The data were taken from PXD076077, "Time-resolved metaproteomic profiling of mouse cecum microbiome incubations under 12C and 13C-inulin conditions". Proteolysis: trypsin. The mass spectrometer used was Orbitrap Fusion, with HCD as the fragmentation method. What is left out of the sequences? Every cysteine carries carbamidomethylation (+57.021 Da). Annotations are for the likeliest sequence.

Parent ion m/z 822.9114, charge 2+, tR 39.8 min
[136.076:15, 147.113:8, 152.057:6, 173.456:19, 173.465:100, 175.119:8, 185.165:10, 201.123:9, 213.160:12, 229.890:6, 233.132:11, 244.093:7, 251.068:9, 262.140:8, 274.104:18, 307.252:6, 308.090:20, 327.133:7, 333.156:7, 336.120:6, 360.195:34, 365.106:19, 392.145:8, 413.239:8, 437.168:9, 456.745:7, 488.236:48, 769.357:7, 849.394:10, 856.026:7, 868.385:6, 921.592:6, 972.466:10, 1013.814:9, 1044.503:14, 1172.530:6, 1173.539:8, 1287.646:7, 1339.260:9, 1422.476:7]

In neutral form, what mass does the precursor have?
1643.808 Da, which is the difference m/z − 1.00728 multiplied by 2.

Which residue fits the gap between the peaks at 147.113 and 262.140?
The interval measures 115.027 and matches aspartate (D), residue mass 115.027.

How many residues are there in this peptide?
The peptide is 15 residues long.

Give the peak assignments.
* 147.113 = y(1)+ +K
* 262.140 = y(2)+ +D
* 488.236 = y(4)+ +PE
* 972.466 = y(9)+
* 213.160 = b(2)+ +VI
* 360.195 = b(3)+ +M(ox)
* 1044.503 = b(10)+
* 185.165 = a(2)+

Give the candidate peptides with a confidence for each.
- VIM(ox)IEAGANEIPEDK (0.99)